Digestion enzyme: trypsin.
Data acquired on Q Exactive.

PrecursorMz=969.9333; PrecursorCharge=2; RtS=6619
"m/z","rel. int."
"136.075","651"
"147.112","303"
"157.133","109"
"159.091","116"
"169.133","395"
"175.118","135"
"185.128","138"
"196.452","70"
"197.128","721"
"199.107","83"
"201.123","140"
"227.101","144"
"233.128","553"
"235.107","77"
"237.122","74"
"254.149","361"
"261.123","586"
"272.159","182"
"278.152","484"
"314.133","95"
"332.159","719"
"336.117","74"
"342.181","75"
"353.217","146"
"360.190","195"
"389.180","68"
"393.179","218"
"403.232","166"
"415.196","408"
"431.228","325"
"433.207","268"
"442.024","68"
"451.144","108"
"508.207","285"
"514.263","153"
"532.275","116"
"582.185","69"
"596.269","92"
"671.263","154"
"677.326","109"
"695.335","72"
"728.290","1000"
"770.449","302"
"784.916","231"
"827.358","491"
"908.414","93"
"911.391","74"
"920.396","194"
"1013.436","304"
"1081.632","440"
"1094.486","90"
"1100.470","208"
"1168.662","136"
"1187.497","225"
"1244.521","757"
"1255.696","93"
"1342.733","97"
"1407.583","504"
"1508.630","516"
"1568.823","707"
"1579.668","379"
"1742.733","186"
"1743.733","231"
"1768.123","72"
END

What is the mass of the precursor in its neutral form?
1937.852 Da [(m/z − 1.00728) × 2].

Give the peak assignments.
y1 +K 147.112 | y2 +M 278.152 | y3 +D 393.179 | y4 +D 508.207 | y5 +Y 671.263 | y6 +G 728.290 | y7 +V 827.358 | y8 +W 1013.436 | y9 +S 1100.470 | y10 +S 1187.497 | y11 +G 1244.521 | y12 +Y 1407.583 | y13 +T 1508.630 | y14 +A 1579.668 | y15 +Y 1742.733 | y16²⁺ +P 920.396 | b2 +VP 197.128 | b3 +Y 360.190 | b4 +A 431.228 | b5 +T 532.275 | b6 +Y 695.335 | y2-NH3 261.123 | y16-H2O²⁺ 911.391 | b3-H2O 342.181 | b5-H2O 514.263 | b6-H2O 677.326 | b9-H2O 908.414 | b10-H2O 1094.486 | a2 169.133 | a4 403.232 | int YA 235.107 | int PYA 332.159 | int GYD 336.117 | int PYAT 433.207 | int GYDD 451.144 | int PYATY 596.269 | immonium Y 136.075 | immonium W 159.091 | y15 13C 1743.733

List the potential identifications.
VPYATYGSSWVGYDDMK 99%
Further peaks fit a co-eluting peptide: ALSVPESSSPLTPLQSGLR, charge 2, m/z 970.03; its peaks: y1 175.118 | b2 185.128 | b3 272.159 | y7 770.449 | y10 1081.632 | y11 1168.662 | y12 1255.696 | y13 1342.733 | y15 1568.823